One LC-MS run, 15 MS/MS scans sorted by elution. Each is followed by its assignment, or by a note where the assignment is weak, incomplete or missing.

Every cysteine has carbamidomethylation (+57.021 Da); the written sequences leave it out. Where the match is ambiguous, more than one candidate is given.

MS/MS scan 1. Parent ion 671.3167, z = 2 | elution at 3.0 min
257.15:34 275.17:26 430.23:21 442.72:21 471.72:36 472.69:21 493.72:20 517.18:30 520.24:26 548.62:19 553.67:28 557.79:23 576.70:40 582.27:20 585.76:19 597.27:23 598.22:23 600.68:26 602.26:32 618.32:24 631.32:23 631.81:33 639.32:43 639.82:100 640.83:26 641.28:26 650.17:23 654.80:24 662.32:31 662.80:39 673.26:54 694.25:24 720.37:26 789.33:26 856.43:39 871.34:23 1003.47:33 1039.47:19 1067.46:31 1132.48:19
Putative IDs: {"YQGHHTM(ox)PVQK": "35%"}
Identified fragments:
257.15 34 none
275.17 26 y2
430.23 21 none
442.72 21 none
471.72 36 none
472.69 21 none
493.72 20 none
517.18 30 none
520.24 26 none
548.62 19 none
553.67 28 none
557.79 23 none
576.70 40 none
582.27 20 none
585.76 19 none
597.27 23 none
598.22 23 none
600.68 26 none
602.26 32 none
618.32 24 y5
631.32 23 none
631.81 33 none
639.32 43 p-CH4SO++
639.82 100 none
640.83 26 none
641.28 26 none
650.17 23 none
654.80 24 none
662.32 31 p-H2O++
662.80 39 p-NH3++
673.26 54 none
694.25 24 none
720.37 26 none
789.33 26 none
856.43 39 y7
871.34 23 b7
1003.47 33 none
1039.47 19 a9
1067.46 31 b9
1132.48 19 none

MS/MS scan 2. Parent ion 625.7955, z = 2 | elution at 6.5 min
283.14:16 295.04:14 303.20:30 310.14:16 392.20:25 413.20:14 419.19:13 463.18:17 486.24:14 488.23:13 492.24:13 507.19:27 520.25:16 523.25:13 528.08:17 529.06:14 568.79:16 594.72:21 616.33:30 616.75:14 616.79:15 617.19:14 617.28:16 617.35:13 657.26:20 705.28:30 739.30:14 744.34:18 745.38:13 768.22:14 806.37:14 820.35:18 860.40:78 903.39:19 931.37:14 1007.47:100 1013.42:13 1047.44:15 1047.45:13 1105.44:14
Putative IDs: {"DKFDENAQVGK": "99%"}
Termini: one end was not made by the enzyme
Identified fragments:
283.14 16 none
295.04 14 none
303.20 30 y3
310.14 16 none
392.20 25 none
413.20 14 none
419.19 13 none
463.18 17 none
486.24 14 none
488.23 13 none
492.24 13 none
507.19 27 none
520.25 16 none
523.25 13 none
528.08 17 none
529.06 14 none
568.79 16 none
594.72 21 none
616.33 30 y6
616.75 14 none
616.79 15 p-H2O++
617.19 14 none
617.28 16 p-NH3++
617.35 13 none
657.26 20 none
705.28 30 none
739.30 14 none
744.34 18 none
745.38 13 y7
768.22 14 none
806.37 14 none
820.35 18 b7
860.40 78 y8
903.39 19 none
931.37 14 b8-NH3
1007.47 100 y9
1013.42 13 none
1047.44 15 none
1047.45 13 b9
1105.44 14 none

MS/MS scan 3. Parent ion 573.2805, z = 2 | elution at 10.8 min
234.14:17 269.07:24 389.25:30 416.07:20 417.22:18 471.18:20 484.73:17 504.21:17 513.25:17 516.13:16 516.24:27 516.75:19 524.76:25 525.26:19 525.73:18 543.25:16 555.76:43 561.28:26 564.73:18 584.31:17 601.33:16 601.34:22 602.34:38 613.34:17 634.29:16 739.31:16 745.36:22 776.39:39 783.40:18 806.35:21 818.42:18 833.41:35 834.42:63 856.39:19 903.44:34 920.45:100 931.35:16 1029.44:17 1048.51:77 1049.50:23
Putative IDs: {"PQSGYSHLTR": "99%"}
Termini: one end was not made by the enzyme
Identified fragments:
234.14 17 none
269.07 24 none
389.25 30 y3
416.07 20 none
417.22 18 y7++
471.18 20 none
484.73 17 none
504.21 17 none
513.25 17 none
516.13 16 none
516.24 27 y9-NH3++
516.75 19 none
524.76 25 y9++
525.26 19 none
525.73 18 none
543.25 16 none
555.76 43 none
561.28 26 none
564.73 18 none
584.31 17 none
601.33 16 none
601.34 22 none
602.34 38 none
613.34 17 y5
634.29 16 none
739.31 16 b7-H2O
745.36 22 none
776.39 39 y6
783.40 18 none
806.35 21 none
818.42 18 none
833.41 35 y7
834.42 63 none
856.39 19 none
903.44 34 none
920.45 100 y8
931.35 16 none
1029.44 17 none
1048.51 77 y9
1049.50 23 none

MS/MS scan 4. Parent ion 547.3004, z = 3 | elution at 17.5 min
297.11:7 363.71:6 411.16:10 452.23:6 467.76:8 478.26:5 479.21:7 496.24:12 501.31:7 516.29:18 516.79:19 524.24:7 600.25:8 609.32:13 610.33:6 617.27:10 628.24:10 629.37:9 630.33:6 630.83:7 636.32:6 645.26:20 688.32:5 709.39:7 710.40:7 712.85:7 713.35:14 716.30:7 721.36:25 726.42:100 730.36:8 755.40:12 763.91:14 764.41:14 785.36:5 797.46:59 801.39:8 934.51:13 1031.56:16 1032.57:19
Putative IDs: {"ILT(-h2o)ANNPHAPQNIVR": "85%"}
Identified fragments:
297.11 7 none
363.71 6 y6++
411.16 10 none
452.23 6 none
467.76 8 y8++
478.26 5 b5-NH3
479.21 7 none
496.24 12 none
501.31 7 y4
516.29 18 y9++
516.79 19 y9++ isotope
524.24 7 none
600.25 8 none
609.32 13 b6
610.33 6 none
617.27 10 none
628.24 10 none
629.37 9 y5
630.33 6 y11++
630.83 7 y11++ isotope
636.32 6 none
645.26 20 none
688.32 5 none
709.39 7 y6-NH3
710.40 7 none
712.85 7 none
713.35 14 none
716.30 7 none
721.36 25 none
726.42 100 y6
730.36 8 none
755.40 12 y14-NH3++
763.91 14 y14++
764.41 14 y14++ isotope
785.36 5 none
797.46 59 y7
801.39 8 none
934.51 13 y8
1031.56 16 y9
1032.57 19 y9 isotope

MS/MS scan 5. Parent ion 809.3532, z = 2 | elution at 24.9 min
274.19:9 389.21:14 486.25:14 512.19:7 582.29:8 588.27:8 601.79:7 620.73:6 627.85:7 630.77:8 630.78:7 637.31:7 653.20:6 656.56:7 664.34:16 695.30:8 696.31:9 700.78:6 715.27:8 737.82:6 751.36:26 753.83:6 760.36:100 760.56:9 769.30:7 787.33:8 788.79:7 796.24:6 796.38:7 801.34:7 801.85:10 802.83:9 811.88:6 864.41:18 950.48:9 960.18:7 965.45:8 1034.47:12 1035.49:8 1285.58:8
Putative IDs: {"DLEKS(ph)TAEFQDVR": "95%"}
Identified fragments:
274.19 9 y2
389.21 14 y3
486.25 14 b4
512.19 7 none
582.29 8 none
588.27 8 none
601.79 7 none
620.73 6 none
627.85 7 none
630.77 8 none
630.78 7 y10++
637.31 7 none
653.20 6 none
656.56 7 none
664.34 16 y5
695.30 8 y11++
696.31 9 none
700.78 6 none
715.27 8 none
737.82 6 none
751.36 26 none
753.83 6 none
760.36 100 p-H3PO4++
760.56 9 none
769.30 7 none
787.33 8 none
788.79 7 none
796.24 6 none
796.38 7 none
801.34 7 none
801.85 10 none
802.83 9 none
811.88 6 none
864.41 18 y7
950.48 9 none
960.18 7 none
965.45 8 y8
1034.47 12 y9-H3PO4
1035.49 8 none
1285.58 8 none

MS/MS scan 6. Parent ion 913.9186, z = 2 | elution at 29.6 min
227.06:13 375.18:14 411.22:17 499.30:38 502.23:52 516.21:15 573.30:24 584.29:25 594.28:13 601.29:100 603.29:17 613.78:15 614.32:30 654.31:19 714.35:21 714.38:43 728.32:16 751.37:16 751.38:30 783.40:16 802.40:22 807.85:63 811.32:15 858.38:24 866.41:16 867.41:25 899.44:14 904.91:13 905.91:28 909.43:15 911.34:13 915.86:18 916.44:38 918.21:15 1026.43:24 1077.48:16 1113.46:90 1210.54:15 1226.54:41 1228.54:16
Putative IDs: {"IVCEVLSCDHN(deam)GGLPR": "99%"}
Identified fragments:
227.06 13 none
375.18 14 none
411.22 17 none
499.30 38 y5
502.23 52 b4
516.21 15 none
573.30 24 a5
584.29 25 none
594.28 13 none
601.29 100 b5
603.29 17 none
613.78 15 y11++
614.32 30 y6
654.31 19 y12-H2O++
714.35 21 none
714.38 43 b6
728.32 16 none
751.37 16 none
751.38 30 y7
783.40 16 b7-H2O
802.40 22 none
807.85 63 y14++
811.32 15 none
858.38 24 none
866.41 16 y8
867.41 25 none
899.44 14 none
904.91 13 p-H2O++
905.91 28 none
909.43 15 none
911.34 13 none
915.86 18 none
916.44 38 none
918.21 15 none
1026.43 24 y9
1077.48 16 none
1113.46 90 y10
1210.54 15 none
1226.54 41 y11
1228.54 16 none

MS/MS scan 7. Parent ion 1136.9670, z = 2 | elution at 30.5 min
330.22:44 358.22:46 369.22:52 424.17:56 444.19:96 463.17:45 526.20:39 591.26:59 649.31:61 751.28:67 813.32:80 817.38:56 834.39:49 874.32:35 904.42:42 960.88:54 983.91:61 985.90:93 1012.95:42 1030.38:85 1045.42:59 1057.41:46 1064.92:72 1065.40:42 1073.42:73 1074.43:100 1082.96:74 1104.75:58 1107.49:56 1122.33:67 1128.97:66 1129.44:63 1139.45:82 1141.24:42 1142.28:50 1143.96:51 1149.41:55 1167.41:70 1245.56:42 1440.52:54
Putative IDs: {"SVVAYEGQSWHDYCFHCK": "45%"}
Identified fragments:
330.22 44 none
358.22 46 none
369.22 52 none
424.17 56 none
444.19 96 y3
463.17 45 none
526.20 39 none
591.26 59 y4
649.31 61 b6
751.28 67 y5
813.32 80 none
817.38 56 b8-NH3
834.39 49 b8
874.32 35 none
904.42 42 none
960.88 54 none
983.91 61 b16++
985.90 93 y15-NH3++
1012.95 42 none
1030.38 85 none
1045.42 59 none
1057.41 46 none
1064.92 72 none
1065.40 42 none
1073.42 73 none
1074.43 100 none
1082.96 74 none
1104.75 58 none
1107.49 56 b10
1122.33 67 none
1128.97 66 none
1129.44 63 none
1139.45 82 none
1141.24 42 none
1142.28 50 none
1143.96 51 none
1149.41 55 y8-NH3
1167.41 70 none
1245.56 42 none
1440.52 54 none

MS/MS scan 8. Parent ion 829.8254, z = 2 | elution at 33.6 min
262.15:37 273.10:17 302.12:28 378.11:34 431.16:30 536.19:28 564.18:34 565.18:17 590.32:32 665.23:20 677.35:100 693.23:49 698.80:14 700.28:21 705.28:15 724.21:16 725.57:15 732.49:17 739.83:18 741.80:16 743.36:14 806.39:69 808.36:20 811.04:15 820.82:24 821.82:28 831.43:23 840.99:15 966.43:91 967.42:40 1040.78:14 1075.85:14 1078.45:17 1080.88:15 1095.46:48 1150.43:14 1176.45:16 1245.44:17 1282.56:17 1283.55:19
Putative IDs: {"MMDWECESTNISR": "99%"}
Termini: one end was not made by the enzyme
Identified fragments:
262.15 37 y2
273.10 17 none
302.12 28 none
378.11 34 b3
431.16 30 none
536.19 28 a4
564.18 34 b4
565.18 17 none
590.32 32 y5
665.23 20 none
677.35 100 y6
693.23 49 b5
698.80 14 y11++
700.28 21 none
705.28 15 none
724.21 16 none
725.57 15 none
732.49 17 none
739.83 18 none
741.80 16 none
743.36 14 none
806.39 69 y7
808.36 20 none
811.04 15 none
820.82 24 p-H2O++
821.82 28 none
831.43 23 none
840.99 15 none
966.43 91 y8
967.42 40 none
1040.78 14 none
1075.85 14 none
1078.45 17 y9-NH3
1080.88 15 none
1095.46 48 y9
1150.43 14 none
1176.45 16 none
1245.44 17 none
1282.56 17 none
1283.55 19 none

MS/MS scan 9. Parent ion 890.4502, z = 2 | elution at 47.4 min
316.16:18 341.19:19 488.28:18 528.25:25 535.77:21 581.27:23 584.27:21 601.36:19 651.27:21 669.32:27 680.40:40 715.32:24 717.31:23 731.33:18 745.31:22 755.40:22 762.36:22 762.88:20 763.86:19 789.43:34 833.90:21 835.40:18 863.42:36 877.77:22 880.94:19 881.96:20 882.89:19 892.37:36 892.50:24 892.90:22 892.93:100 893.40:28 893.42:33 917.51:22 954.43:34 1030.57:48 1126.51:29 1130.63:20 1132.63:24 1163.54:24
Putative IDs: {"GSQTNYVLQTEELVAK": "60%"}
Identified fragments:
316.16 18 none
341.19 19 none
488.28 18 none
528.25 25 none
535.77 21 none
581.27 23 none
584.27 21 none
601.36 19 none
651.27 21 b6
669.32 27 none
680.40 40 none
715.32 24 none
717.31 23 none
731.33 18 none
745.31 22 none
755.40 22 none
762.36 22 none
762.88 20 none
763.86 19 none
789.43 34 y7
833.90 21 none
835.40 18 none
863.42 36 b8
877.77 22 none
880.94 19 none
881.96 20 p-NH3++
882.89 19 none
892.37 36 none
892.50 24 none
892.90 22 none
892.93 100 none
893.40 28 none
893.42 33 none
917.51 22 y8
954.43 34 none
1030.57 48 y9
1126.51 29 none
1130.63 20 none
1132.63 24 none
1163.54 24 none

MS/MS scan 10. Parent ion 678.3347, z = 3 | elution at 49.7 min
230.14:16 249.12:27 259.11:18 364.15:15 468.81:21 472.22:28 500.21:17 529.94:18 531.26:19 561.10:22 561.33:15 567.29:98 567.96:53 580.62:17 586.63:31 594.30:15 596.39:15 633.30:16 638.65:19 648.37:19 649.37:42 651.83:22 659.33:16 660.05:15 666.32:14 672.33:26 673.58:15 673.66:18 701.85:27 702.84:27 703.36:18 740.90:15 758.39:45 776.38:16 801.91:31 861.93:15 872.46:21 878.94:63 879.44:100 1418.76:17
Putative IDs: {"EFGPSLTNVTN(deam)SHSPLGFK": "70%", "EFGPSLTN(deam)VTNSHSPLGFK": "15%"}
The fragments leave the site open.
Identified fragments, assuming the first:
230.14 16 none
249.12 27 a2
259.11 18 b2-H2O
364.15 15 none
468.81 21 none
472.22 28 none
500.21 17 b5-H2O
529.94 18 none
531.26 19 none
561.10 22 none
561.33 15 none
567.29 98 y16+++
567.96 53 none
580.62 17 none
586.63 31 none
594.30 15 y11++
596.39 15 none
633.30 16 none
638.65 19 none
648.37 19 y6
649.37 42 none
651.83 22 none
659.33 16 none
660.05 15 none
666.32 14 none
672.33 26 p-H2O+++
673.58 15 none
673.66 18 none
701.85 27 y13++
702.84 27 none
703.36 18 none
740.90 15 none
758.39 45 y14++
776.38 16 none
801.91 31 y15++
861.93 15 none
872.46 21 y8
878.94 63 y17++
879.44 100 y17++ isotope
1418.76 17 none

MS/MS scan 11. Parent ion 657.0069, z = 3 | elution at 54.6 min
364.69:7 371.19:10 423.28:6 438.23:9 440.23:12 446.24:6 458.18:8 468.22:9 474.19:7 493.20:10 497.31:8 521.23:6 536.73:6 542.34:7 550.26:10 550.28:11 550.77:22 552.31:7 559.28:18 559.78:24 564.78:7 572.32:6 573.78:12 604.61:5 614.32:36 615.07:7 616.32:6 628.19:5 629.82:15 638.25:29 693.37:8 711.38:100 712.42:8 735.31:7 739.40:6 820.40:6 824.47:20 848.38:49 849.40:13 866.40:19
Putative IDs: {"EPEHYPLPT(-h2o)VLPPLCPK": "40%"}
Identified fragments:
364.69 7 none
371.19 10 none
423.28 6 none
438.23 9 none
440.23 12 none
446.24 6 none
458.18 8 none
468.22 9 int(PPLC)
474.19 7 none
493.20 10 b4
497.31 8 none
521.23 6 none
536.73 6 none
542.34 7 none
550.26 10 none
550.28 11 none
550.77 22 none
552.31 7 y10++
559.28 18 none
559.78 24 none
564.78 7 none
572.32 6 none
573.78 12 none
604.61 5 none
614.32 36 y5
615.07 7 none
616.32 6 none
628.19 5 none
629.82 15 b11++
638.25 29 b5-H2O
693.37 8 none
711.38 100 y6
712.42 8 none
735.31 7 b6-H2O
739.40 6 none
820.40 6 none
824.47 20 y7
848.38 49 b7-H2O
849.40 13 none
866.40 19 b7

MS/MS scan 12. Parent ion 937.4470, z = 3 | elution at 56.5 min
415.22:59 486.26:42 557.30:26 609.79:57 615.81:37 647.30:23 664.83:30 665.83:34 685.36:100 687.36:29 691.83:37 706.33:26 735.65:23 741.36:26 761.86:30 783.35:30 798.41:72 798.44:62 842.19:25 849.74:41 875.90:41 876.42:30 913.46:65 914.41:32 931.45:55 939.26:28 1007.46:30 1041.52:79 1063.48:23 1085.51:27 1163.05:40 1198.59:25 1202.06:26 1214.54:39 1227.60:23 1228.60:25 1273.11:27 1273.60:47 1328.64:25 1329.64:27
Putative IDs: no confident match

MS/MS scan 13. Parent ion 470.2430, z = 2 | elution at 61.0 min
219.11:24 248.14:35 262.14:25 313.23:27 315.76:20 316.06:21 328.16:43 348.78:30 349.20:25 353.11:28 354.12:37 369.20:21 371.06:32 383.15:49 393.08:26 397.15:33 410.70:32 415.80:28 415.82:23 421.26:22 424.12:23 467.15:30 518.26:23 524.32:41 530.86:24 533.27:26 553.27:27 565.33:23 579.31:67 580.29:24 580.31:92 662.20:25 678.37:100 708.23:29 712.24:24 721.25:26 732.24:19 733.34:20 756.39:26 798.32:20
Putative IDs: none found

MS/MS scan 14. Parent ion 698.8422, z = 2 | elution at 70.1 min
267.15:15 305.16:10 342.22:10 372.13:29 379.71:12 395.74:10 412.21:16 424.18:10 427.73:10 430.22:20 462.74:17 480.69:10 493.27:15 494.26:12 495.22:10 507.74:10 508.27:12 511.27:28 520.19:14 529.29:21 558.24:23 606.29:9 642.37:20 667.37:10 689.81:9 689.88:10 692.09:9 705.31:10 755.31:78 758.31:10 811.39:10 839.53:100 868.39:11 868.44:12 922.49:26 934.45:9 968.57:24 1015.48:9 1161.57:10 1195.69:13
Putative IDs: {"QTVTVLPGGCFFA": "45%"}
Identified fragments:
267.15 15 none
305.16 10 none
342.22 10 none
372.13 29 none
379.71 12 none
395.74 10 none
412.21 16 b4-H2O
424.18 10 none
427.73 10 none
430.22 20 b4
462.74 17 none
480.69 10 none
493.27 15 none
494.26 12 none
495.22 10 none
507.74 10 none
508.27 12 none
511.27 28 none
520.19 14 none
529.29 21 b5
558.24 23 none
606.29 9 none
642.37 20 none
667.37 10 none
689.81 9 none
689.88 10 none
692.09 9 none
705.31 10 none
755.31 78 y7
758.31 10 none
811.39 10 none
839.53 100 none
868.39 11 y8
868.44 12 none
922.49 26 none
934.45 9 none
968.57 24 none
1015.48 9 none
1161.57 10 none
1195.69 13 none

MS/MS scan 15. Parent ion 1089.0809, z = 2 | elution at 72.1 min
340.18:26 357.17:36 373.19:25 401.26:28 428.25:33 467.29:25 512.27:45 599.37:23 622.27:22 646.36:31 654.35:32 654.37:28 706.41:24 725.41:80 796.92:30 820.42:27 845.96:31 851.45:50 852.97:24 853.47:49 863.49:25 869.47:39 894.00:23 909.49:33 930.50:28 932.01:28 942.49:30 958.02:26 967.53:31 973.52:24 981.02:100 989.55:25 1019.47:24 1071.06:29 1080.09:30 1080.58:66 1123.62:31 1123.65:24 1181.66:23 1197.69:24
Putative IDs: {"PLETAVIGQTLGQGPAGLVGTPT": "60%"}
Identified fragments:
340.18 26 b3
357.17 36 y4-H2O
373.19 25 none
401.26 28 none
428.25 33 none
467.29 25 none
512.27 45 b5
599.37 23 none
622.27 22 none
646.36 31 none
654.35 32 none
654.37 28 none
706.41 24 b7-H2O
725.41 80 none
796.92 30 none
820.42 27 none
845.96 31 none
851.45 50 y10-H2O
852.97 24 none
853.47 49 none
863.49 25 none
869.47 39 y10
894.00 23 none
909.49 33 b9
930.50 28 none
932.01 28 none
942.49 30 none
958.02 26 none
967.53 31 none
973.52 24 none
981.02 100 none
989.55 25 none
1019.47 24 none
1071.06 29 none
1080.09 30 p-H2O++
1080.58 66 p-NH3++
1123.62 31 none
1123.65 24 b11
1181.66 23 none
1197.69 24 none

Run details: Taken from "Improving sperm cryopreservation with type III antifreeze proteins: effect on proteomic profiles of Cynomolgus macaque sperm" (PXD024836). Sample details: organism: Macaca fascicularis; material: sperm. The digest was prepared with trypsin. Acquisition was done on timsTOF Pro.